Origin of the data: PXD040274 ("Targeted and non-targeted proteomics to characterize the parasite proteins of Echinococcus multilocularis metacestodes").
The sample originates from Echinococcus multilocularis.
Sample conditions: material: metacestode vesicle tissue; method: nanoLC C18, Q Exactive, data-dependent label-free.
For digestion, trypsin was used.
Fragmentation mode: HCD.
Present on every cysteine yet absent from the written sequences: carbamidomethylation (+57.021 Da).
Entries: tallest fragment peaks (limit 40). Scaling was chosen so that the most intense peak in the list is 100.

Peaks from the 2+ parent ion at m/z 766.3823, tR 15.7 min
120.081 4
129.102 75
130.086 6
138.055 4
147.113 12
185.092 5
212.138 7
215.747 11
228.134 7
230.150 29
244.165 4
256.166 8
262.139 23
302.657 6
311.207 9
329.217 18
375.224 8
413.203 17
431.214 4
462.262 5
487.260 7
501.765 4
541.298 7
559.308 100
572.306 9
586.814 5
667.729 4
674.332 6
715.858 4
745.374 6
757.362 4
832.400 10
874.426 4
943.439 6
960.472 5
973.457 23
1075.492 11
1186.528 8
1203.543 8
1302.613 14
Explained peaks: 147.113 [y1 +K], 262.139 [y2 +D], 375.224 [y3 +I], 462.262 [y4 +S], 559.308 [y5 +P], 674.332 [y6 +D], 745.374 [y7 +A], 832.400 [y8 +S], 960.472 [y9 +Q], 1075.492 [y10 +D], 1203.543 [y11 +Q], 1302.613 [y12 +V], 715.858 [y13²⁺ +K], 230.150 [b2 +TK], 329.217 [b3 +V], 572.306 [b5 +QD], 973.457 [b9], 129.102 [y1-H2O], 130.086 [y1-NH3], 541.298 [y5-H2O], 943.439 [y9-NH3], 1186.528 [y11-NH3], 212.138 [b2-H2O], 311.207 [b3-H2O], 185.092 [internal PS], 228.134 [internal VQ], 413.203 [internal DPSI]
Leading candidate: TKVQDQSADPSIDK (confidence 99%)
Modified residues: none
Chemical formula: C63H106N18O26
Matched intensity: 86%
Protein match: Nucleolin (EmuJ_000462200, A0A068Y5C6)
Precursor neutral mass: 1530.750 Da